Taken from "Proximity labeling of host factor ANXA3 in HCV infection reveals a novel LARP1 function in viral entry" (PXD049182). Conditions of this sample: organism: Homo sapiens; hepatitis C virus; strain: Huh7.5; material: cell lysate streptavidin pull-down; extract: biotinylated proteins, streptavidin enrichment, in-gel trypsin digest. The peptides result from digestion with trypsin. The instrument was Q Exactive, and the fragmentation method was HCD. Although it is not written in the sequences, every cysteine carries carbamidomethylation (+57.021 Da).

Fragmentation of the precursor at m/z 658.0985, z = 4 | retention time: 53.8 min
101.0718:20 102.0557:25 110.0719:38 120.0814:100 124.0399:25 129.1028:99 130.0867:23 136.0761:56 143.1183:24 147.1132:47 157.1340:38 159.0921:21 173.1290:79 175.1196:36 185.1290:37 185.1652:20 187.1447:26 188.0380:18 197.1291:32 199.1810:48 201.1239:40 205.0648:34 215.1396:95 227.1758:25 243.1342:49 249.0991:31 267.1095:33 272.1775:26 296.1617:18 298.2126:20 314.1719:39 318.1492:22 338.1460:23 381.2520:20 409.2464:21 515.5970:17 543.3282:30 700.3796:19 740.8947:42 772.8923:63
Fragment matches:
a(1): 102.0557
y(1): 175.1196
a(2): 215.1396
b(2): 243.1342
b(3)-H2O: 296.1617
LAI internal: 298.2126
b(3): 314.1719
LGM(+15.99) internal: 318.1492
b(4)-H2O: 409.2464
y(14) 3+: 515.5970
y(5): 543.3282
y(14)-CH4SO 2+: 740.8947
y(14) 2+: 772.8923
Matches:
- ELAILLGM(+15.99)LDPAEKDEKGM(+15.99)PVTAR [low]